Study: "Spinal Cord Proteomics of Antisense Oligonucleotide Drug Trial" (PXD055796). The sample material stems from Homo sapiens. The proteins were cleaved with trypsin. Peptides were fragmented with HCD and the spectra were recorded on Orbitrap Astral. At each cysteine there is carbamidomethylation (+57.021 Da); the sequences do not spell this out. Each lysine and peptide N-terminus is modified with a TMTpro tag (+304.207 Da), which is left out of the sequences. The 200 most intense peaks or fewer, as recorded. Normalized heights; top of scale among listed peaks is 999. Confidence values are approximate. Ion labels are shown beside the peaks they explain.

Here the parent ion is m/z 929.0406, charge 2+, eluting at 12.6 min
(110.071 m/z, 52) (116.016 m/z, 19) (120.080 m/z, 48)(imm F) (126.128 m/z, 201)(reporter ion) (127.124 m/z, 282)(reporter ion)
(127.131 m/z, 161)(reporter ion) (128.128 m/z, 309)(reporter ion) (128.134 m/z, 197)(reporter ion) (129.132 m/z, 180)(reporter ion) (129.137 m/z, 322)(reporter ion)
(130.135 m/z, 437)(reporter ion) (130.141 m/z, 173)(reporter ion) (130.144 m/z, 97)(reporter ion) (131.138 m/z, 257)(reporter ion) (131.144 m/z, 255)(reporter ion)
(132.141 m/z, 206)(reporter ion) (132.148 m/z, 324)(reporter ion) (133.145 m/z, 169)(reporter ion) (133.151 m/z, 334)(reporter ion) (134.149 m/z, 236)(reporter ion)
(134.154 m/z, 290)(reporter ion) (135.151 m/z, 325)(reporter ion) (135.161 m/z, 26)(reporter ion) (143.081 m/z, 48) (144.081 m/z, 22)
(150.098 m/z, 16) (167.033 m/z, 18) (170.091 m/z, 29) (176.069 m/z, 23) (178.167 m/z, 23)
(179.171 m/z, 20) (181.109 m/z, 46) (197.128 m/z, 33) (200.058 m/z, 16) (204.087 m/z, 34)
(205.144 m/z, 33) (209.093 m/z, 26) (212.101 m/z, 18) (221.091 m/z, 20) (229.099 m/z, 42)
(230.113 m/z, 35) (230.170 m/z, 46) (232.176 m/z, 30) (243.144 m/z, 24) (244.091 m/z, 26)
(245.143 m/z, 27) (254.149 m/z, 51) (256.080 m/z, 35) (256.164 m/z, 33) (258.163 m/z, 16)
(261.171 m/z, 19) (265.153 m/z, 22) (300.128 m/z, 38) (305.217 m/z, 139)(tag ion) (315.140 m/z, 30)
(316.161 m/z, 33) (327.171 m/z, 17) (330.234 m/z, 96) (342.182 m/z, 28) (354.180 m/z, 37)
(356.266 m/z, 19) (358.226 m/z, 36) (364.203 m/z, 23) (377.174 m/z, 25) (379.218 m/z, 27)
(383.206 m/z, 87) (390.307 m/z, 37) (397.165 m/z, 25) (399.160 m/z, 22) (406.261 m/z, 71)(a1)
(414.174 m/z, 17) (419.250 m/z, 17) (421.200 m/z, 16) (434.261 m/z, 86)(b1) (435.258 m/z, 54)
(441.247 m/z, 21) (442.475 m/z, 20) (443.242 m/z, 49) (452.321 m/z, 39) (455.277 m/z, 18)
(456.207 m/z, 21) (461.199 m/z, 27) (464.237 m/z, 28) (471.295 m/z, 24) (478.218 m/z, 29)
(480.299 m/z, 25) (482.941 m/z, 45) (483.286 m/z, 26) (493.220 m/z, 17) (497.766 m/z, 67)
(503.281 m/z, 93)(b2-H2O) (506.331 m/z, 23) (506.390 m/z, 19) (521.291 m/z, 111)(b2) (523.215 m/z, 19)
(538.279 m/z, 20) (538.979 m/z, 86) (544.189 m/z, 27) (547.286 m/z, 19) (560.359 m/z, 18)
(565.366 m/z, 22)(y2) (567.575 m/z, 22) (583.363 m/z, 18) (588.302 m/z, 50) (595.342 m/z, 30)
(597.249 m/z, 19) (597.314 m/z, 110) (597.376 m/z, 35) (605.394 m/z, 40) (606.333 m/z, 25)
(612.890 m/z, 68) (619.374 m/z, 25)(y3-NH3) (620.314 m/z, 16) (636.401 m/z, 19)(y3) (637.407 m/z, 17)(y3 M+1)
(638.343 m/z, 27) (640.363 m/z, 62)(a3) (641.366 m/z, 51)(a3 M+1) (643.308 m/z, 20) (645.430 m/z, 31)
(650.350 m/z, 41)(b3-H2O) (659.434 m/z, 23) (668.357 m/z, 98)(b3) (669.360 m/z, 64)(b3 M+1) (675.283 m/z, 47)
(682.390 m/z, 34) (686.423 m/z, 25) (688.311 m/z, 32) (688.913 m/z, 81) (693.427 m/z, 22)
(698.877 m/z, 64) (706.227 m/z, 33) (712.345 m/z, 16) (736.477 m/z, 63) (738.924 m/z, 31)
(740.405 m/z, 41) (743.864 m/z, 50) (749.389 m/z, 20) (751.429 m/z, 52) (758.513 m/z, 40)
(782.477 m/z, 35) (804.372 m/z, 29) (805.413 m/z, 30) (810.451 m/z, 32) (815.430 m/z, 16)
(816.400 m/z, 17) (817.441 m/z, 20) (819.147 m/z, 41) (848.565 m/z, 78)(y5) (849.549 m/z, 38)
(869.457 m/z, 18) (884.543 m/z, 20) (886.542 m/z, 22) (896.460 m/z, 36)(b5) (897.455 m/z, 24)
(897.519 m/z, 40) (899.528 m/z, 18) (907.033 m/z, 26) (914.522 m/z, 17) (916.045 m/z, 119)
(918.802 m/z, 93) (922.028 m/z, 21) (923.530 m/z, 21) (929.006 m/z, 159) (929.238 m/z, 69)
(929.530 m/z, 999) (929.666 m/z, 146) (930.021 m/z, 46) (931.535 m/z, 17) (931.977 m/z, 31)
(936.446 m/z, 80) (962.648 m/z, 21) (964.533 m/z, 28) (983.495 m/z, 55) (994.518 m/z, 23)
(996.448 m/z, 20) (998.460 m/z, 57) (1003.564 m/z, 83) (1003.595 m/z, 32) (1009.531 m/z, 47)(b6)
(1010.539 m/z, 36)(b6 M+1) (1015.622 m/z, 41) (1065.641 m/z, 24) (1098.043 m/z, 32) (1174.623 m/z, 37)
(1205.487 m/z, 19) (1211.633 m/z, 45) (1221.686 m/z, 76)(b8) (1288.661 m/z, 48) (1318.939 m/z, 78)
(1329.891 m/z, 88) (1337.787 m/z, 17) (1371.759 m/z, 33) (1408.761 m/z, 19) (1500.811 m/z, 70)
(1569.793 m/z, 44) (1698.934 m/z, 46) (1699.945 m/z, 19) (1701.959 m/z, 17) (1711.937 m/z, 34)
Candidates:
1. ESFPMILVANK: 0.99
Mods: only the fixed ones; Error: -3.3 ppm; Share of listed intensity explained: 47%; Source protein: Ras-related protein M-Ras (MRAS, O14807); Stretches of unproven order: P4-M5, L7-V8, N10-K11